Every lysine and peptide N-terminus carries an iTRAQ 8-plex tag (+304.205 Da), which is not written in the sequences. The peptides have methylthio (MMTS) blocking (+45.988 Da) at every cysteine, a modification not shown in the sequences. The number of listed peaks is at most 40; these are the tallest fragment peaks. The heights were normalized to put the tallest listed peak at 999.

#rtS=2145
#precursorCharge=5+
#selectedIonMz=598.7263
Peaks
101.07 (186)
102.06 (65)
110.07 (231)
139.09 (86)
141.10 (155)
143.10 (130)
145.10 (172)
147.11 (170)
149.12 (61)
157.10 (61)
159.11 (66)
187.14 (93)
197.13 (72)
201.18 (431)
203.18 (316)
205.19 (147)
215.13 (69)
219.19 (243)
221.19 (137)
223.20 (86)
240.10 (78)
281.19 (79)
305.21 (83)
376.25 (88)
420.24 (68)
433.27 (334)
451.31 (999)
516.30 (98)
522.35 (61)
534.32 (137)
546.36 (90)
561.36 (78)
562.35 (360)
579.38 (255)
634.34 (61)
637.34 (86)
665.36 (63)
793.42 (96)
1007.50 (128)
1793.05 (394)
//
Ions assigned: y1 at 451.31, y2 at 579.38, b1 at 433.27, b2 at 534.32, b3 at 665.36, b4 at 793.42, b6 at 1007.50, y2-17 at 562.35, imm. E at 102.06, imm. H at 110.07, whole tag at 305.21
First choice: QTMQVDEHARPQTTLEQLQK 90%
Formula: C113[13C]14H213N37[15N]2O41S; Error: +1.3 ppm; Bonds covered: 7 of 19; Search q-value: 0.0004; Protein match: 3-ketoacyl-CoA thiolase, mitochondrial (ACAA2, P42765); Residues the ladder does not order: V5-D6, E7-L18

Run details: Taxonomy: Homo sapiens. Cell lysate proteins digested and fractionated (apparently cation exchange, CEX fractions); 85 min LC gradient on a TripleTOF 5600. Experimental condition: strain: Calu-3; material: cells. The peptides come from proteins digested with trypsin. MS used: TripleTOF 5600.